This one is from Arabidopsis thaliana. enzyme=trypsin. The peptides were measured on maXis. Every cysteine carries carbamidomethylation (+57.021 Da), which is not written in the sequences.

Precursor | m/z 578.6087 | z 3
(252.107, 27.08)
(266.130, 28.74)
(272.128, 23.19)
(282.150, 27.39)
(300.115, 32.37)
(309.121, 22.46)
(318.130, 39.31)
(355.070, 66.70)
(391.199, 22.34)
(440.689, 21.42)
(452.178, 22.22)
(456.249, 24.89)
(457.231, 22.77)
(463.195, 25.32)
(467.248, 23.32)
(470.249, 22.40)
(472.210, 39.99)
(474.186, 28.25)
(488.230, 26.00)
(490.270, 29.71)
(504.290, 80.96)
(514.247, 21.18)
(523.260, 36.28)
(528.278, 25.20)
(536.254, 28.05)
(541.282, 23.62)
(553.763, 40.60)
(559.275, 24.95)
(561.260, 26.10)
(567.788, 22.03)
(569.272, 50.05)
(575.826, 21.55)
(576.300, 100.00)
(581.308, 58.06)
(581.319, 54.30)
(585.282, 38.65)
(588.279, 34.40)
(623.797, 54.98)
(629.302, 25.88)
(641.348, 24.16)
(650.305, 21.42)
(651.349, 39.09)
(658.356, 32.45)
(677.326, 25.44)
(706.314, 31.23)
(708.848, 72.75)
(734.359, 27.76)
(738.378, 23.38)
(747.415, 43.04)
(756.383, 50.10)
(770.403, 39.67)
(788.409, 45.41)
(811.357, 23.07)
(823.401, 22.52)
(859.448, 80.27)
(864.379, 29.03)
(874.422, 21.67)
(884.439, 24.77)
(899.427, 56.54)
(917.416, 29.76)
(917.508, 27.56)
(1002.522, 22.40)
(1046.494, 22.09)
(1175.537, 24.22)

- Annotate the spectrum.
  {"y4+": 504.290, "y12++": 708.848, "y7+": 899.427, "y10++": 623.797, "y6+": 770.403, "b3+": 318.130, "y9++": 588.279, "b3-H2O+": 300.115, "b5+": 488.230, "b6+": 559.275, "y9+": 1175.537, "y5+": 641.348, "y8+": 1046.494, "y11-H2O++": 650.305}

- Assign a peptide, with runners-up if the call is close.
  STEVAAEFEEHNSKR, probability 99%

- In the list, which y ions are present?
  y4, y5, y6, y7, y8, y9, y10 and y12.

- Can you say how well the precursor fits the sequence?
  Theoretical m/z 578.6078; mass error +1.5 ppm.

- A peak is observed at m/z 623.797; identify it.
  The annotation at m/z 623.797 is y10++, which stands for the last 10 residues (AEFEEHNSKR), charge 2+.

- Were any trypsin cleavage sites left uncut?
  After K14; 1 in total.